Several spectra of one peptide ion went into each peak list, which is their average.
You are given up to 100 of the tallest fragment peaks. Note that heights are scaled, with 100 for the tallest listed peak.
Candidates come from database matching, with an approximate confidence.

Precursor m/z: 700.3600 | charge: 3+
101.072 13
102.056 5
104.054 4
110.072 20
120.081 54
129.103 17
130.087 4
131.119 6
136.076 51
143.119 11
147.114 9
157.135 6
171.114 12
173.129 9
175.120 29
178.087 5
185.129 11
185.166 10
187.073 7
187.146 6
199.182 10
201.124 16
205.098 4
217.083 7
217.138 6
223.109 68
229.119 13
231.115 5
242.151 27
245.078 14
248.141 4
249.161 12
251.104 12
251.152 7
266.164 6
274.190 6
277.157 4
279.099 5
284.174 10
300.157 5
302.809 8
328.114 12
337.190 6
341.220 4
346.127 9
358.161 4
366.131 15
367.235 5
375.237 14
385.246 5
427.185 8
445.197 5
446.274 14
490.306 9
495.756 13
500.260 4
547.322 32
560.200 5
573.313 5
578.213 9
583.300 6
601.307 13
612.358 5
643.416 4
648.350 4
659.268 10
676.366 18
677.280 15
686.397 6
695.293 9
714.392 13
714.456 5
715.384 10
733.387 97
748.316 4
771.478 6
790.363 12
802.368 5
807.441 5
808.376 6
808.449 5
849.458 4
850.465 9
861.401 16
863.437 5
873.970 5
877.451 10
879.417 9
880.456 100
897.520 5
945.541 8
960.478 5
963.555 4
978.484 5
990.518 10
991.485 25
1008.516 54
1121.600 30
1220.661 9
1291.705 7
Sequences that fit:
1. SYDETVLAVIQFGETATVR, confident, 99%
Molecular formula: C93H147N23O32; Theoretical neutral mass: 2098.0582 Da; Share of listed intensity explained: 71%; Bonds covered: 15 of 18; Stretches of unproven order: S1-Y2, E4-V6
Labelled peaks: Imm-Q (101.072), Imm-E (102.056), Imm-F (120.081), Imm-Y (136.076), internal AV-CO (143.119), internal LA-CO (157.135), internal AV (171.114), internal TV-CO (173.129), y1 (175.120), internal LA (185.129), internal GE (187.073), internal TV (201.124), internal FG (205.098), internal DE-CO (217.083), a2 (223.109), internal IQ (242.151), internal DE (245.078), b2 (251.104), y2 (274.190), internal YD (279.099), internal DET-H2O (328.114), internal VIQ (341.220), internal DET (346.127), b3 (366.131), y3 (375.237), internal TVLA (385.246), internal DETV (445.197), y4 (446.274), y9-H2O++ (495.756), y5 (547.322), b5-H2O (578.213), y6 (676.366), b6-H2O (677.280), b6 (695.293), y7 (733.387), b7-H2O (790.363), b7 (808.376), b8-H2O (861.401), y8-NH3 (863.437), b8 (879.417), y8 (880.456), b9-H2O (960.478), b9 (978.484), y9-NH3 (991.485), y9 (1008.516), y10 (1121.600), y11 (1220.661), y12 (1291.705)

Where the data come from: Derived from Escherichia coli. Ions fragmented via HCD.